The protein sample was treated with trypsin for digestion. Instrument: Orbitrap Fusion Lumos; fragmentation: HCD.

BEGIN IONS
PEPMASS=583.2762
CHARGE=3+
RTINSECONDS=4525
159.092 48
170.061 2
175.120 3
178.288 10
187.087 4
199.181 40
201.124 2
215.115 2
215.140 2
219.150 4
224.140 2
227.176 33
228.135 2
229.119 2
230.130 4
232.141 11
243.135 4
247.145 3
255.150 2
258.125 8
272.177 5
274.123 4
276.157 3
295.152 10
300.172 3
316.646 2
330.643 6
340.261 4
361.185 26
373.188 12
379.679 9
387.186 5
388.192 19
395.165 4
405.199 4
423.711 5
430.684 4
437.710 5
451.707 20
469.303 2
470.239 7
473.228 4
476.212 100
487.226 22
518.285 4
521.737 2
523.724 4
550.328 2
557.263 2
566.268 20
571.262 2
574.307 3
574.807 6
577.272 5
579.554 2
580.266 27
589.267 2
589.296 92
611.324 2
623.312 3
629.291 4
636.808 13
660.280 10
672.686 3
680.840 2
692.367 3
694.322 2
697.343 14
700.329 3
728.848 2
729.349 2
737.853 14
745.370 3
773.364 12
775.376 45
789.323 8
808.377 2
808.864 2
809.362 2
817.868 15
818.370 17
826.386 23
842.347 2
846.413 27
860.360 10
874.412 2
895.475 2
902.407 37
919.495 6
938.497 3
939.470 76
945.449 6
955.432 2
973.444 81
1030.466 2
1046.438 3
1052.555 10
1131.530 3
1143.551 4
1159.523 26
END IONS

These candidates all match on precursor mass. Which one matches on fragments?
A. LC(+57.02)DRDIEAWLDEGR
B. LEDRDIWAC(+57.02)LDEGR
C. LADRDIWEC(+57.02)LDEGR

A, i.e. LC(+57.02)DRDIEAWLDEGR.

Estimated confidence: 99%
Fragment ions:
y1	175.12
y2	232.14
y3	361.19
y4	476.21
y5	589.30
y5++	295.15
y6	775.38
y6++	388.19
y7	846.41
y7++	423.71
y12++	737.85
y13++	817.87
b2	274.12
b5	660.28
b5++	330.64
b6	773.36
b6++	387.19
b7	902.41
b7++	451.71
b8	973.44
b8++	487.23
b9	1159.52
b9++	580.27
b10++	636.81
b11++	694.32
y2-NH3	215.12
y6-NH3++	379.68
y12-H2O++	728.85
y13-H2O++	808.86
y13-NH3++	809.36
b8-H2O	955.43
b9-H2O++	571.26
a6	745.37
a8	945.45
a9	1131.53
precursor-H2O+++	577.27
precursor++	874.41
int DI-CO	201.12
int IE-CO	215.14
int DI	229.12
int AW-CO	230.13
int IE	243.14
int AW	258.13
int WL-CO	272.18
int WL	300.17
Imm-W	159.09
y12-H2O++ M+1	729.35
y13++ M+1	818.37